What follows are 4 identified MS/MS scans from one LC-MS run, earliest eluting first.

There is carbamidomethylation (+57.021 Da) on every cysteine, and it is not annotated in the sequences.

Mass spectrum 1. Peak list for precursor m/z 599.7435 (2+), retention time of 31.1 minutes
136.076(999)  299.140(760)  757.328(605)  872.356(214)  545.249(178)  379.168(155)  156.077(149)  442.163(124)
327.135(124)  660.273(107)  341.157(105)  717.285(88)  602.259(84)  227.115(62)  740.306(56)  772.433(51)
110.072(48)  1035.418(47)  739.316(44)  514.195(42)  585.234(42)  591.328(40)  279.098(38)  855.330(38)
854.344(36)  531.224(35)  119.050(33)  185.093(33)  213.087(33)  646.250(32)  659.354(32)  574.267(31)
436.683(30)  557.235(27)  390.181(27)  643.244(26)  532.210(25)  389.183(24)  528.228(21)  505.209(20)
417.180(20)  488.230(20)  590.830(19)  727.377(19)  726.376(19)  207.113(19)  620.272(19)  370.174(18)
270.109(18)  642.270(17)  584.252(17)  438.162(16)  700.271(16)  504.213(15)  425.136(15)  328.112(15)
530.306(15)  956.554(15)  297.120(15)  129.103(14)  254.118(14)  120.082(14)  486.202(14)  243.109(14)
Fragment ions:
ion	m/z
y(1)	156.077
y(2)	227.115
y(3)	341.157
y(4)	488.230
y(5)	545.249
y(6)	660.273
y(7)	757.328
y(7) 2+	379.168
y(8)	872.356
y(8) 2+	436.683
y(9)	1035.418
b(2)	327.135
b(3)	442.163
y(6)-NH3	643.244
y(7)-NH3	740.306
y(8)-H2O	854.344
y(8)-NH3	855.330
a(2)	299.140
int. DP-CO	185.093
int. DP	213.087
int. PN(deam)G	270.109
int. YD	279.098
int. DPN(deam)	328.112
int. GFNA	390.181
int. PN(deam)GF	417.180
int. PN(deam)GFN	531.224
int. PN(deam)GFNA	602.259
H immonium	110.072
F immonium	120.082
Y immonium	136.076
Assignment: YYDPN(deam)GFNAH - 0.99
Chemical formula: C55H67N13O18
Calculated monoisotopic mass: 1197.4727 Da
Cleavages seen: 9 of 9
Taxon: Homo sapiens

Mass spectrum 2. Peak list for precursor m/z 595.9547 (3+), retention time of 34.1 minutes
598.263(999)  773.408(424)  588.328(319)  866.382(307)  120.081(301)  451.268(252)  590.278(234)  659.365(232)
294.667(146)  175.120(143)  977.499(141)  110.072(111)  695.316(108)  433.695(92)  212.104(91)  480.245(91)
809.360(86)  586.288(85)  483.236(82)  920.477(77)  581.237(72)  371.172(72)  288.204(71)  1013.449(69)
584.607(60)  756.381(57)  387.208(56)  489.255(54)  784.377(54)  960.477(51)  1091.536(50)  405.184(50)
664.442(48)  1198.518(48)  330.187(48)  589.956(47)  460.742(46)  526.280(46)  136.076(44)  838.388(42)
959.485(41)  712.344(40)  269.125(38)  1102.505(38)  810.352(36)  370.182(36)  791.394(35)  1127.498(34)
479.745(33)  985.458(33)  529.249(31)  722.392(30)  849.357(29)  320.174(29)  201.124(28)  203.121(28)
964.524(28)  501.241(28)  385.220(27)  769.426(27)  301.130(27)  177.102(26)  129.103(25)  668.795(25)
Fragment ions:
ion	m/z
y(1)	175.120
y(2)	288.204
y(3)	451.268
y(4)	588.328
y(4) 2+	294.667
y(5)	659.365
y(5) 2+	330.187
y(6)	773.408
y(6) 2+	387.208
y(7)	920.477
y(7) 2+	460.742
y(8)	977.499
y(8) 2+	489.255
y(9)	1091.536
b(2)	320.174
b(3)	483.236
b(4)	598.263
b(5)	695.316
b(6)	809.360
b(6) 2+	405.184
b(7)	866.382
b(7) 2+	433.695
b(8)	1013.449
b(9)	1127.498
y(6)-NH3	756.381
y(8)-NH3	960.477
y(10)-NH3 2+	586.288
b(4)-NH3	581.237
b(7)-NH3	849.357
a(7)	838.388
a(8)	985.458
prec-H2O 3+	589.956
prec-NH3 3+	590.278
int. PN	212.104
int. PNG	269.125
int. HY	301.130
H immonium	110.072
F immonium	120.081
Y immonium	136.076
Assignment: RYYDPNGFNAHYLR - 0.99
Chemical formula: C82H112N24O22
Calculated monoisotopic mass: 1784.8383 Da
Cleavages seen: 12 of 13
Taxon: Homo sapiens

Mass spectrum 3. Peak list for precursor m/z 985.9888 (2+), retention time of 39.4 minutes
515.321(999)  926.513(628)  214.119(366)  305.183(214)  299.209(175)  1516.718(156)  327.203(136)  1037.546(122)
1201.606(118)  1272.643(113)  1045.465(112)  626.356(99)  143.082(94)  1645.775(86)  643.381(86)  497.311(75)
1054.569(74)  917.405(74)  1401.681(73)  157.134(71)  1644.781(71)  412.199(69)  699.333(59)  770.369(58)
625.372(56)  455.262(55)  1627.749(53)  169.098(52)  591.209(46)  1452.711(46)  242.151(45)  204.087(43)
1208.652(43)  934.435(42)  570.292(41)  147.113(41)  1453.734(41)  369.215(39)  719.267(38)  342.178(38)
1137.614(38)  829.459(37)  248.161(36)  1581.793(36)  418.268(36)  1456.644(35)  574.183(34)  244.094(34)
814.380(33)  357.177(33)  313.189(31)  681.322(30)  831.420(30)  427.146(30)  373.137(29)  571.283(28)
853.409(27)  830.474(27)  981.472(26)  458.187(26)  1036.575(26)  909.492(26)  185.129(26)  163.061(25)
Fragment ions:
ion	m/z
y(1)	147.113
y(2)	248.161
y(3)	305.183
y(4)	418.268
y(5)	515.321
y(6)	643.381
y(7)	829.459
y(8)	926.513
y(9)	1054.569
y(10)	1201.606
y(11)	1272.643
y(12)	1401.681
y(13)	1516.718
y(14)	1644.781
b(2)	143.082
b(3)	214.119
b(4)	327.203
b(5)	455.262
b(6)	570.292
b(7)	699.333
b(8)	770.369
b(9)	917.405
b(10)	1045.465
y(5)-H2O	497.311
y(6)-H2O	625.372
y(6)-NH3	626.356
y(8)-NH3	909.492
y(9)-NH3	1037.546
y(10)-CH4SO	1137.614
y(11)-CH4SO	1208.652
y(13)-CH4SO	1452.711
y(14)-NH3	1627.749
y(14)-NH3 2+	814.380
b(7)-H2O	681.322
b(9)-CH4SO	853.409
b(10)-CH4SO	981.472
a(4)	299.209
int. AI-CO	157.134
int. AI	185.129
int. IQ	242.151
int. QD	244.094
int. AIQ	313.189
int. IQD	357.177
int. PLGT	369.215
int. QDE	373.137
int. QPW	412.199
y(14) 13C	1645.775
Assignment: AAAIQDEAM(ox)QPWQPLGTK - 0.99
Chemical formula: C86H135N23O28S
Calculated monoisotopic mass: 1969.9568 Da
Cleavages seen: 16 of 17
Taxon: Homo sapiens

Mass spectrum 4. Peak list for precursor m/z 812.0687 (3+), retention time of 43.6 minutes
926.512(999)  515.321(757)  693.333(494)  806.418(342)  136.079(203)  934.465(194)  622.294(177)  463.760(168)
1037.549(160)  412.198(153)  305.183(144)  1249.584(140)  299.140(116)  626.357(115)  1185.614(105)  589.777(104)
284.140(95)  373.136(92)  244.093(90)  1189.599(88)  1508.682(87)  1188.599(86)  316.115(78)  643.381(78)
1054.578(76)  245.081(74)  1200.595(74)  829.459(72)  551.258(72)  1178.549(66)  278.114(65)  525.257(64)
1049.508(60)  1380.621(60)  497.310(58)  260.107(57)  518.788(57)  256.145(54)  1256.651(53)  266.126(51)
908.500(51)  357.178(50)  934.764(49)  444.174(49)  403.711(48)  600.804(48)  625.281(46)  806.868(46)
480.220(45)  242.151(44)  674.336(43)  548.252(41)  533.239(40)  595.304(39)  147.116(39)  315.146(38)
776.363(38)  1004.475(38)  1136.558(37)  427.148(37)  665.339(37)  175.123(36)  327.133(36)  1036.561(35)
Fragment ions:
ion	m/z
y(3)	305.183
y(5)	515.321
y(6)	643.381
y(7)	829.459
y(8)	926.512
y(8) 2+	463.760
y(9)	1054.578
y(10)	1185.614
y(11)	1256.651
b(3)	266.126
b(5)	480.220
b(6)	551.258
b(7)	622.294
b(8)	693.333
b(9)	806.418
b(9) 2+	403.711
b(11)	1049.508
b(11) 2+	525.257
b(12)	1178.549
b(12) 2+	589.777
b(13)	1249.584
b(14)	1380.621
b(15)	1508.682
y(5)-H2O	497.310
y(6)-NH3	626.357
y(8)-H2O	908.500
y(9)-H2O	1036.561
y(9)-NH3	1037.549
y(9)-H2O 2+	518.788
a(8)	665.339
int. IQ	242.151
int. QD	244.093
int. PW-CO	256.145
int. MQ	260.107
int. PW	284.140
int. WQ	315.146
int. DEA	316.115
int. IQD	357.178
int. QDE	373.136
int. QPW	412.198
int. QDEA	444.174
Assignment: GHAVDAAAIQDEAMQPWQPLGTK - 0.99
Chemical formula: C106H164N30O34S
Calculated monoisotopic mass: 2433.1747 Da
Cleavages seen: 15 of 22
Taxon: Homo sapiens

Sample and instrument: Species of origin: Homo sapiens. Method used for fragmentation: HCD.